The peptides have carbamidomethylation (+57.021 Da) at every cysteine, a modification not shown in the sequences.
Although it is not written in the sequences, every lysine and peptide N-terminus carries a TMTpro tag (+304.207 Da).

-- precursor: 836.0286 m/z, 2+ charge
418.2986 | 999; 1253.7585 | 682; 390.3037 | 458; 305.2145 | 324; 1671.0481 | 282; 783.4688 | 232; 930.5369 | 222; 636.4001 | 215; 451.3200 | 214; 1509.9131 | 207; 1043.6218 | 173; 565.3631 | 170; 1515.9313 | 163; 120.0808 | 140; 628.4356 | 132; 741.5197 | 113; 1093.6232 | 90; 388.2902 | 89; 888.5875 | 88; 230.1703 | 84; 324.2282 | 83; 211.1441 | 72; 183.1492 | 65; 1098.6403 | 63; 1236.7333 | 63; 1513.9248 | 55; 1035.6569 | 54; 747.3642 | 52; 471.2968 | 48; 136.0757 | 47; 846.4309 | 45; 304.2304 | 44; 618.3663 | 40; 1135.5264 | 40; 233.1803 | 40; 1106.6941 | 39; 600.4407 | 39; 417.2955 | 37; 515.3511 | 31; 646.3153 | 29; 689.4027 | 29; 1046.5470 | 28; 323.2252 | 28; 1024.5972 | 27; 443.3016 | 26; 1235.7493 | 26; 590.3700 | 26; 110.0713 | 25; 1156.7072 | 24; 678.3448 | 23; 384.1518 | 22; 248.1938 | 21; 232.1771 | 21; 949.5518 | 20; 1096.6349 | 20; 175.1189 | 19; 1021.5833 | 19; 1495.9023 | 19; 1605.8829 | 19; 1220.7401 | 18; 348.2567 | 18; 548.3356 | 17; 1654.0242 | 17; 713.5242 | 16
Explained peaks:
120.0808	F immonium
183.1492	int PI-CO
211.1441	int PI
305.2145	whole tag
324.2282	int PIL
390.3037	a1
418.2986	b1
451.3200	y1
471.2968	int PILF
515.3511	b2
548.3356	y2-NH3
565.3631	y2
600.4407	a3
618.3663	int PILFF
628.4356	b3
636.4001	y3
689.4027	int PILFFA
713.5242	a4
741.5197	b4
783.4688	y4
888.5875	b5
930.5369	y5
1035.6569	b6
1043.6218	y6
1106.6941	b7
1156.7072	y7
1220.7401	b8
1236.7333	y8-NH3
1253.7585	y8
1671.0481	precursor
Putative peptide: IPILFFANK
Est. probability: 0.99
Chemical formula: C70[13C]14H133N13[15N]4O17; Precursor mass error: +0.6 ppm; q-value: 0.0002; Species: Rattus norvegicus; Precursor neutral mass: 1670.043 Da; Residues whose order the peaks leave open: none

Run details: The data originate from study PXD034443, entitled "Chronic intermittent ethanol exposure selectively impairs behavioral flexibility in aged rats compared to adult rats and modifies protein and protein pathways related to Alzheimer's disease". Species: Rattus norvegicus. Recorded for this sample: material: hippocampus; time: young adult (8 weeks old at start); tmt mix: ethanol gavage and water gavage rats; fraction: 12. Proteolysis was carried out with trypsin. Instrument of acquisition: Q Exactive HF.